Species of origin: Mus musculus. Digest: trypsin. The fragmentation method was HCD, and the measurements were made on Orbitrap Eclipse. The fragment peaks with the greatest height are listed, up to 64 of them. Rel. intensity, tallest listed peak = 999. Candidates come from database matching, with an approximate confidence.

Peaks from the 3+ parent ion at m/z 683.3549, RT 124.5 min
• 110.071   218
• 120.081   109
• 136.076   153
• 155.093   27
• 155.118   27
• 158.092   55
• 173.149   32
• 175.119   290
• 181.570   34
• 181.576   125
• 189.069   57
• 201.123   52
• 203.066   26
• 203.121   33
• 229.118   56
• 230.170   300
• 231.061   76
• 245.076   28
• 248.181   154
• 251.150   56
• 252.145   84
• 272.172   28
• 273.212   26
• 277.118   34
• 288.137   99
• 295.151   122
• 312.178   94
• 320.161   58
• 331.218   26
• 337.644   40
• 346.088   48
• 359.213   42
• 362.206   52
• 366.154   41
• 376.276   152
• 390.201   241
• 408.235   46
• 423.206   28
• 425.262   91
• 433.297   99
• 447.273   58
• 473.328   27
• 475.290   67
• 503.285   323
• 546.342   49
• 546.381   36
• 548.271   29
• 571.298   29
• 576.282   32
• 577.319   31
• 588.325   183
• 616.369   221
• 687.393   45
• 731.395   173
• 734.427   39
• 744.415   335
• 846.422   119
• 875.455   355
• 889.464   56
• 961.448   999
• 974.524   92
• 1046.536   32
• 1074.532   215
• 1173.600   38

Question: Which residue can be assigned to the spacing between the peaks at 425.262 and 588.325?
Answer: For a gap of 163.063, the match is tyrosine (Y), with residue mass 163.063.

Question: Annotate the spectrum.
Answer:
110.071 immonium H
136.076 immonium Y
158.092 y(1)-NH3
175.119 y(1)
189.069 internal-MG
201.123 internal-LD-CO
203.066 internal-DD-CO
229.118 internal-LD
230.170 cleaved tag
231.061 internal-DD
251.150 internal-IH
288.137 internal-VMG
295.151 y(2)-NH3
312.178 y(2)
320.161 internal-GVY
346.088 internal-DDD
362.206 a(1)
390.201 b(1)
408.235 y(3)-NH3
425.262 y(3)
475.290 a(2)
503.285 b(2)
571.298 y(4)-NH3
588.325 y(4)
616.369 b(3)
687.393 y(5)
731.395 b(4)
744.415 y(6)
846.422 b(5)
875.455 y(7)
961.448 b(6)
974.524 y(8)
1046.536 a(7)
1074.532 b(7)
1173.600 b(8)

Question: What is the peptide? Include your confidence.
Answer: (+229.16)-C(+57.02)LLDDDLVMGVYIHR
Conf.: 99%

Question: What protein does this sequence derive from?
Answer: Jouberin (Ahi1, Q8K3E5), residues 187 to 201.